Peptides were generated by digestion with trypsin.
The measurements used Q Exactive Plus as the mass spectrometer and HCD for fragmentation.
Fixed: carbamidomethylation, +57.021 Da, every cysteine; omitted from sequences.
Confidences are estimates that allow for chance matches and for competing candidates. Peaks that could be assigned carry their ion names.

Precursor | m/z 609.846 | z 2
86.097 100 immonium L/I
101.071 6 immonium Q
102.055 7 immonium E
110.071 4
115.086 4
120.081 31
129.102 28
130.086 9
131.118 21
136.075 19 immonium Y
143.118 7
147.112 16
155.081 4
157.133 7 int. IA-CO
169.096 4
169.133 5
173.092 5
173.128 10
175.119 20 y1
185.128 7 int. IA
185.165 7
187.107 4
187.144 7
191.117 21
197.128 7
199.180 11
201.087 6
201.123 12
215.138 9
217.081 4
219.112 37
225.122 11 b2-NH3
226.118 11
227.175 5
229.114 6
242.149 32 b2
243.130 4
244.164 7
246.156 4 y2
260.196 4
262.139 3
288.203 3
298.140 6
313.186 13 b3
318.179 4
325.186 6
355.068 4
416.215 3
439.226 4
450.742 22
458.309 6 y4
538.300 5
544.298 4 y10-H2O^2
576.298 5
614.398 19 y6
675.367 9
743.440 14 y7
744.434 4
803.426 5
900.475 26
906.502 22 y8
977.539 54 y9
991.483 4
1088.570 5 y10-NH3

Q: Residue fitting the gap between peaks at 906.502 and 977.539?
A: The gap equals 71.037 and corresponds to alanine (A), which has a residue mass of 71.037.

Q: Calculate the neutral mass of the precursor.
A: Neutral mass = 2 × (m/z − 1.00728) = 1217.677 Da.

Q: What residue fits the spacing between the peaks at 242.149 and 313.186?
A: Difference 71.037, in line with alanine (A) (residue mass 71.037).

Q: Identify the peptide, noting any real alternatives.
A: LQAYEGVVIAR
Estimated probability: 0.99
Close rivals: nothing close

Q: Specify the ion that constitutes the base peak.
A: Ion: immonium L/I. m/z: 86.097. Corresponds to the immonium ion of leucine or isoleucine.